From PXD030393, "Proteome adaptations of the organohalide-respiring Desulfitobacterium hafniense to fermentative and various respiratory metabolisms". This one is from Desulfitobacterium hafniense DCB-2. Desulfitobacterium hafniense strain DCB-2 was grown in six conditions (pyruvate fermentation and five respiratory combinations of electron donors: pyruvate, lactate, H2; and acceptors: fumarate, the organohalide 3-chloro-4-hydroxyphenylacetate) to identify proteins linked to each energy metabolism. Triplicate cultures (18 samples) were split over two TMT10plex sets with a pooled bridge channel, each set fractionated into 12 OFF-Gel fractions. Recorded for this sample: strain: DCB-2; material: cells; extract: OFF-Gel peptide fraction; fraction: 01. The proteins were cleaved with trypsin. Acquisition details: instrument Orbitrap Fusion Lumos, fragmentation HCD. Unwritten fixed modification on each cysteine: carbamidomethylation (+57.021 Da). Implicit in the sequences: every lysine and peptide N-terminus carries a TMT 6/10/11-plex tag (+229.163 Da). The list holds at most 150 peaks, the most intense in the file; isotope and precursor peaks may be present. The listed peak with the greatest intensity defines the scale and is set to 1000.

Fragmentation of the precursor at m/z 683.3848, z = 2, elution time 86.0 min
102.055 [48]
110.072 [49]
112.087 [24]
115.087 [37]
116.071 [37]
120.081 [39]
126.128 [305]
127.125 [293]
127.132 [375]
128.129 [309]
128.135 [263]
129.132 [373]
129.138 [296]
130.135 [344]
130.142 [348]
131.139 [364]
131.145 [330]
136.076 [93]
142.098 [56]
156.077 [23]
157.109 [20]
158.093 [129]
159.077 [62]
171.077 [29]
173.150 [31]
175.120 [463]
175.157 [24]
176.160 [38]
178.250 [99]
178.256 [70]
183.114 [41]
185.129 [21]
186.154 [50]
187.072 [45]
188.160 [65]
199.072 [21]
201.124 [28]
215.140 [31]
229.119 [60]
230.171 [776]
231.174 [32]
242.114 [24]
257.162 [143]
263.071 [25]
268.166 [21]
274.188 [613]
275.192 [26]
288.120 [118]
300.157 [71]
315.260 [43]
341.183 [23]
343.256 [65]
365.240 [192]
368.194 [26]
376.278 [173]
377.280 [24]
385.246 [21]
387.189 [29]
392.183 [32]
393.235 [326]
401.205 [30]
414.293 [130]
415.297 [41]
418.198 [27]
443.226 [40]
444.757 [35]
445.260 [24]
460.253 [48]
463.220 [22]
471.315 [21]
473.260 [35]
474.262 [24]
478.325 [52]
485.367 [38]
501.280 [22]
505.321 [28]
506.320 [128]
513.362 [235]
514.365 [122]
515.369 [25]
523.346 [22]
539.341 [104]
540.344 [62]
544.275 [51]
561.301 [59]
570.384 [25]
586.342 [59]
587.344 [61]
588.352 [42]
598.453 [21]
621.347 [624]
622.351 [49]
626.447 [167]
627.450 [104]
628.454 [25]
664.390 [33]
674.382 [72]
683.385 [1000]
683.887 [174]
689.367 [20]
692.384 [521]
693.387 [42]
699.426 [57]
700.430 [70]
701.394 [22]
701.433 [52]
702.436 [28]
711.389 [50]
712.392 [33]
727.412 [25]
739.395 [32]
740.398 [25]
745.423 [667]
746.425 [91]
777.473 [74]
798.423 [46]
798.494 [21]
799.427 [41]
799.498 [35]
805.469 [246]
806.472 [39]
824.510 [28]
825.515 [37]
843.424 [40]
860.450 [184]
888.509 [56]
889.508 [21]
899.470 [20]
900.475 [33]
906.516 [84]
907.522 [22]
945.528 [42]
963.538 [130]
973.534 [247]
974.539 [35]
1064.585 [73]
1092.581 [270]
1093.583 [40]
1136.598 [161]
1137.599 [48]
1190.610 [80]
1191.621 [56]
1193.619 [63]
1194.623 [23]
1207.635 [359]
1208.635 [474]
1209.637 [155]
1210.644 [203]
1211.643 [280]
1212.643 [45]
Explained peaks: 102.06 -> immonium E; 112.09 -> immonium R-NH3; 126.13 -> reporter; 127.13 -> reporter; 127.13 -> reporter; 128.13 -> reporter; 128.14 -> reporter; 129.13 -> reporter; 129.14 -> reporter; 130.14 -> reporter; 130.14 -> reporter; 131.14 -> reporter; 131.15 -> reporter; 136.08 -> immonium Y; 157.11 -> y1-H2O; 158.09 -> y1-NH3; 159.08 -> internal-TG; 175.12 -> y1; 185.13 -> internal-AI; 187.07 -> internal-DA; 201.12 -> internal-ID-CO; 215.14 -> internal-IT; 229.12 -> internal-ID; 230.17 -> tag ion; 231.17 -> tag ion 13C; 257.16 -> y2-NH3; 274.19 -> y2; 275.19 -> y2 13C; 288.12 -> internal-TGE; 300.16 -> internal-IDA; 365.24 -> a1; 387.19 -> internal-TGEV; 393.24 -> b1; 401.21 -> internal-DAIT; 443.23 -> y4-NH3; 460.25 -> y4; 478.33 -> a2; 506.32 -> b2; 544.28 -> y5-NH3; 561.30 -> y5; 621.35 -> b3; 622.35 -> b3 13C; 664.39 -> a4; 674.38 -> y6; 683.39 -> parent²⁺; 683.89 -> parent²⁺ 13C; 692.38 -> b4; 693.39 -> b4 13C; 727.41 -> y7-H2O; 745.42 -> y7; 746.43 -> y7 13C; 777.47 -> a5; 805.47 -> b5; 806.47 -> b5 13C; 843.42 -> y8-NH3; 860.45 -> y8; 888.51 -> b6-H2O; 889.51 -> b6-H2O 13C; 906.52 -> b6; 907.52 -> b6 13C; 945.53 -> b7-H2O; 963.54 -> b7; 973.53 -> y9; 974.54 -> y9 13C; 1064.59 -> a8; 1092.58 -> b8; 1093.58 -> b8 13C
Peptide: YIDAITGEVR
Certainty: 99%
Elemental formula: C58[13C]4H101N14[15N]O19 | Monoisotopic mass: 1364.7503 Da | Precursor mass error: +3.5 ppm | Matched intensity: 70% | Bond coverage: 9 of 9 | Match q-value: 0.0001 | Protein: YcdC (Dhaf_1808, B8FQG2) | Residues: 475-484 | Measured neutral mass: 1364.755 Da